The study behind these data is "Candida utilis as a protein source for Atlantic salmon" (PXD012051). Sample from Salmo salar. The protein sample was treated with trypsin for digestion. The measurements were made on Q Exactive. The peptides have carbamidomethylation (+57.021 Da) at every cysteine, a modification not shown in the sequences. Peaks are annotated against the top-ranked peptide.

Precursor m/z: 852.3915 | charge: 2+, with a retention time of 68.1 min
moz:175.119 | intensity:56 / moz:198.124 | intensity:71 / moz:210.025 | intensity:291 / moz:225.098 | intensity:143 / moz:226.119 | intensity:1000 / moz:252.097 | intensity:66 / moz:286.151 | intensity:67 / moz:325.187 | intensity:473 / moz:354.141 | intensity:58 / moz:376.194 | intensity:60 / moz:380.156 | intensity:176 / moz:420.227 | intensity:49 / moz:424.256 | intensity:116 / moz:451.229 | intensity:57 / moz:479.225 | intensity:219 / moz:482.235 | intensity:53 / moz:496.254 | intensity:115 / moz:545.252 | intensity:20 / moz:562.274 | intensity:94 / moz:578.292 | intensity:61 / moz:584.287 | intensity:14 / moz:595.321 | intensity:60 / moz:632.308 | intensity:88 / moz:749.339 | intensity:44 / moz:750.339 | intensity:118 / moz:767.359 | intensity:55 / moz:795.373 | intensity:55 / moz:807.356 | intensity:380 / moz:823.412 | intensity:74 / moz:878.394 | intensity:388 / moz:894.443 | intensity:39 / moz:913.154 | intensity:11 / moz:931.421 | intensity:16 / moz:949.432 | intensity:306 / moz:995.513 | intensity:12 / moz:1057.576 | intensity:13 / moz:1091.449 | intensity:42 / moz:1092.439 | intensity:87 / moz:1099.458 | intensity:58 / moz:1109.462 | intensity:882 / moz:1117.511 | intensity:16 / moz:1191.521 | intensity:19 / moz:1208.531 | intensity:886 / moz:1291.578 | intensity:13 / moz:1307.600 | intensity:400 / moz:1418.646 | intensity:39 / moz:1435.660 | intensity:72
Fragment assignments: y_1 = 175.119; y_3 = 376.194; y_4 = 562.274; y_6 = 750.339; y_7 = 807.356; y_8 = 878.394; y_9 = 949.432; y_10 = 1109.462; y_11 = 1208.531; y_12 = 1307.600; y_13 = 1435.660; b_5 = 496.254; b_6 = 595.321; y_4-NH3 = 545.252; y_9-H2O = 931.421; y_10-H2O = 1091.449; y_10-NH3 = 1092.439; b_3-NH3 = 252.097; b_4-NH3 = 380.156; b_5-NH3 = 479.225; b_6-NH3 = 578.292; int(PQ-CO) = 198.124; int(PQ) = 226.119; int(PQV) = 325.187; int(PQVV) = 424.256; int(PQVVC) = 584.287
Ranked matches:
1) GNPQVVCAAGGMWNSR, 98%
Modified residues: only the fixed ones; Molecular formula: C70H110N24O22S2; Calculated mass: 1702.7668 Da; Mass error: +1.0 ppm; Backbone bonds with an ion: 11 of 15; Protein match: Complement factor H (cfhl5, A0ABM3CBB4); Residues: 204-219; Neutral mass: 1702.768 Da